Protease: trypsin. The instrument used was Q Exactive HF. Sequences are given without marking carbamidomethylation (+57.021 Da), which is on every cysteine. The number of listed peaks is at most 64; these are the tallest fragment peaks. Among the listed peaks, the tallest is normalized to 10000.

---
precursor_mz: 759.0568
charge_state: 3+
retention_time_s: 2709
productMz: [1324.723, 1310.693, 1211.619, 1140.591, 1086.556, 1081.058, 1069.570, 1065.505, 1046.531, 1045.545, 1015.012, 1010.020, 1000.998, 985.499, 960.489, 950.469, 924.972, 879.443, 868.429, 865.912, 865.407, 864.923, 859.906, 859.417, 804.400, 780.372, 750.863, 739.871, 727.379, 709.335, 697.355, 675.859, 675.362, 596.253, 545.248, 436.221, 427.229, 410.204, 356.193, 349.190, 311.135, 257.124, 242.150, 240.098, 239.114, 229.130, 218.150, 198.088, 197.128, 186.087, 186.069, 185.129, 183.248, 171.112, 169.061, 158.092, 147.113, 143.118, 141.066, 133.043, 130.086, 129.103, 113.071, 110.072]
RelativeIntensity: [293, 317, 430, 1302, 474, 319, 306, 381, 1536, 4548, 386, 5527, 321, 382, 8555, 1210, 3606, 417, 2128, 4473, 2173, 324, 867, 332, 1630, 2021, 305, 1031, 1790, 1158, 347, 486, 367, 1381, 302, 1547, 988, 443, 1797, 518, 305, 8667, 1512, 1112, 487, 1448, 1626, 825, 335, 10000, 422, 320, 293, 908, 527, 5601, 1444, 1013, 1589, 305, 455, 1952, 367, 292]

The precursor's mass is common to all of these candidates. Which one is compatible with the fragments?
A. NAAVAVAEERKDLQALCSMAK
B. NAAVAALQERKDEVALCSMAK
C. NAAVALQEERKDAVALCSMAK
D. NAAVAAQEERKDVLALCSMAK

C fits best. Number of matched b and y ions: 16 for A, 17 for B, 23 for C and 16 for D.

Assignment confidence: 0.99
What each peak is: b2+ at 186.09, b3+ at 257.12, y17++ at 960.49, a2+ at 158.09, y18++ at 1010.02, y19++ at 1045.55, y16++ at 924.97, y15++ at 868.43, y7+ at 780.37, y1-H2O+ at 129.10, b4+ at 356.19, y14++ at 804.40, y2+ at 218.15, y4+ at 436.22, internal-LQ at 242.15, a3+ at 229.13, y1+ at 147.11, y5+ at 596.25, y9+ at 950.47, y6+ at 709.34, b3-NH3+ at 240.10, y13++ at 739.87, internal-AV-CO at 143.12, b5+ at 427.23, internal-AV at 171.11, y15-NH3++ at 859.91, b2-NH3+ at 169.06, y3+ at 349.19, b3-H2O+ at 239.11, y12++ isotope at 675.86, y1-NH3+ at 130.09, b5-NH3+ at 410.20, y8+ at 879.44, y10+ at 1065.51, y12++ at 675.36, y15-H2O++ at 859.42, internal-AL at 185.13, y20++ at 1081.06, immonium C(cam) at 133.04